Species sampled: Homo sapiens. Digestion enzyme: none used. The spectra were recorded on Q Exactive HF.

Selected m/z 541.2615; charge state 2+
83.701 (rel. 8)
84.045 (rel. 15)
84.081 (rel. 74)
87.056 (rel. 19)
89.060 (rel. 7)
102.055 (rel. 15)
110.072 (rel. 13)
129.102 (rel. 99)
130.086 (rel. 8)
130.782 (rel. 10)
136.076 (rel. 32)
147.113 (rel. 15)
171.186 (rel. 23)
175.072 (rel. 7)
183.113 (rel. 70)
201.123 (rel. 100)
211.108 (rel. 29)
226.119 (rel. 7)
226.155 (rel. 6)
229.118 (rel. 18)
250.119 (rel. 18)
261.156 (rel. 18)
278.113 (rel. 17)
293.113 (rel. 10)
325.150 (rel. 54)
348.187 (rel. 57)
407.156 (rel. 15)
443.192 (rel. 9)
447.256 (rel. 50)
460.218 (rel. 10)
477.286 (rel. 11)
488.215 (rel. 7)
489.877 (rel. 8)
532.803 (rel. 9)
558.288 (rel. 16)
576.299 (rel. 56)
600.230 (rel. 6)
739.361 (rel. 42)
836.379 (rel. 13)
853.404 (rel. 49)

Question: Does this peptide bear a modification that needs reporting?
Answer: No.

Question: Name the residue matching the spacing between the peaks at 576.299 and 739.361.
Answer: The interval measures 163.062 and matches tyrosine (Y), residue mass 163.063.

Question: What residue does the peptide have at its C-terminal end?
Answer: Lysine (K).

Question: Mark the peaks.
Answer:
147.113	y1
261.156	y2
348.187	y3
447.256	y4
576.299	y5
739.361	y6
853.404	y7
229.118	b2
129.102	y1-H2O
130.086	y1-NH3
558.288	y5-H2O
836.379	y7-NH3
211.108	b2-H2O
325.150	b3-H2O
488.215	b4-H2O
102.055	a1
201.123	a2
250.119	internal NY-CO
278.113	internal NY
293.113	internal YE
407.156	internal NYE
84.045	E-H2O immonium
84.081	K-NH3 immonium
87.056	N immonium
136.076	Y immonium

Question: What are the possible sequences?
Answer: EVNYEVSNK
Probability: 99%

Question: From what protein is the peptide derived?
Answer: Caspase-8 (CASP8, Q14790), residues 445 to 453.

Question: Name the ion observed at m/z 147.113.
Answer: At m/z 147.113 the ion is y1, which denotes the last residue (K), charge 1+.